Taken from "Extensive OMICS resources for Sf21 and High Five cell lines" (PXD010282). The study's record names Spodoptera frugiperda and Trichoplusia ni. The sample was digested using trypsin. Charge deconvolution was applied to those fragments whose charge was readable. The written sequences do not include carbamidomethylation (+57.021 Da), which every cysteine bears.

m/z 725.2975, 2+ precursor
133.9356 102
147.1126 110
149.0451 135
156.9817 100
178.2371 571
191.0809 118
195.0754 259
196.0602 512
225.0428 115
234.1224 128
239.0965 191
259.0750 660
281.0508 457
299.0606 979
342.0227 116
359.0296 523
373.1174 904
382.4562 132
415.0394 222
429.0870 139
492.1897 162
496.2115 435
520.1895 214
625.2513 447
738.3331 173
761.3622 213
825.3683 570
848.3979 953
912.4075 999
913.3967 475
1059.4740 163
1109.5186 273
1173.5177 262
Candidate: EM[Oxidation]NFSSIESM[Oxidation]DK - very high
Formula: C58H92N14O25S2
Explained intensity: 52%
Bonds covered: 8 of 11
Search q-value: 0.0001
Protein's organism: Trichoplusia ni
Order not fixed by the main ion series: E1-M2, S9-D11
What each peak is: y1 = 147.11, y4 = 496.21, y5 = 625.25, y6 = 738.33, y7 = 825.37, y8 = 912.41, y9 = 1059.47, y10 = 1173.52, y8-CH4SO = 848.40, y10-CH4SO = 1109.52, b2-H2O = 259.08, b3-H2O = 373.12, b4-H2O = 520.19